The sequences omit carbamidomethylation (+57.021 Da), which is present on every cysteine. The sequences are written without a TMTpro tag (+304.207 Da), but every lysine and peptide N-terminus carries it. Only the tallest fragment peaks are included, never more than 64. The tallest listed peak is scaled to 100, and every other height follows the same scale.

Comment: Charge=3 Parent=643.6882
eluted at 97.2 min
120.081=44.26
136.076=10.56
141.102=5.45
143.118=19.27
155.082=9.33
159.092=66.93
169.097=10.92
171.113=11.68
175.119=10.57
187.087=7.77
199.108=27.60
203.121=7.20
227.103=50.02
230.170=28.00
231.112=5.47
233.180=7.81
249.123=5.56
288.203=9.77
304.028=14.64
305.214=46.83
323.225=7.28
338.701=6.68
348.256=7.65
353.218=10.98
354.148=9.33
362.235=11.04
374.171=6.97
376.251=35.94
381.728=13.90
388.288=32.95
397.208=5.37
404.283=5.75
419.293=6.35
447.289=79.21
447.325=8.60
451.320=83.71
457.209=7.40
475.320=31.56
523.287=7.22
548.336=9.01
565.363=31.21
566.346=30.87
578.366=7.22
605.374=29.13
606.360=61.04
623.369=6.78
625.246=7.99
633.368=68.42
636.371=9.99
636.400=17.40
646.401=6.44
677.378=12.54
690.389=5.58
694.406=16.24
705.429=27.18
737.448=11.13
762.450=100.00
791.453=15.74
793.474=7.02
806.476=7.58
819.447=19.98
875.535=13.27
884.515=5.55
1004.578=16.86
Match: AAWWPEFTANK [0.99]
Modifications: only the fixed ones; Calculated monoisotopic mass: 1928.0442 Da; Precursor mass error: -0.7 ppm; Explained intensity: 44%; Residues whose order the peaks leave open: P5-E6
Peak annotations: 451.320 y1 | 565.363 y2 | 636.400 y3 | 737.448 y4 | 884.515 y5 | 376.251 b1 | 447.289 b2 | 633.368 b3 | 819.447 b4 | 548.336 y2-17 | 348.256 a1 | 419.293 a2 | 605.374 a3 | 791.453 a4 | 374.171 internal-PEF | 120.081 immonium F | 159.092 immonium W | 305.214 intact tag
Probably co-isolated: GLMVGIEMVQDK [z=3] - 475.320 b2 | 566.346 y2 | 606.360 b3 | 694.406 y3 | 705.429 b4 | 762.450 b5 | 793.474 y4 | 875.535 b6 | 1004.578 b7

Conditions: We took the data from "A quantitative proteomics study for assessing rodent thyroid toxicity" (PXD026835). The sample derives from Rattus norvegicus. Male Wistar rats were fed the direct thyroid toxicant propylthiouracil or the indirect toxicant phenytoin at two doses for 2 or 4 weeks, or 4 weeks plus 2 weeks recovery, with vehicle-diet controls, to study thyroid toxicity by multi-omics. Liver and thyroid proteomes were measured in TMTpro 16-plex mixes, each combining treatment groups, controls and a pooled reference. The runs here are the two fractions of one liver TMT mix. Conditions of this sample: strain: Wistar (RjHan:WI), male; material: liver; fraction: 2. The protein sample was treated with trypsin for digestion. Precursors were fragmented using HCD; instrument: Q Exactive HF.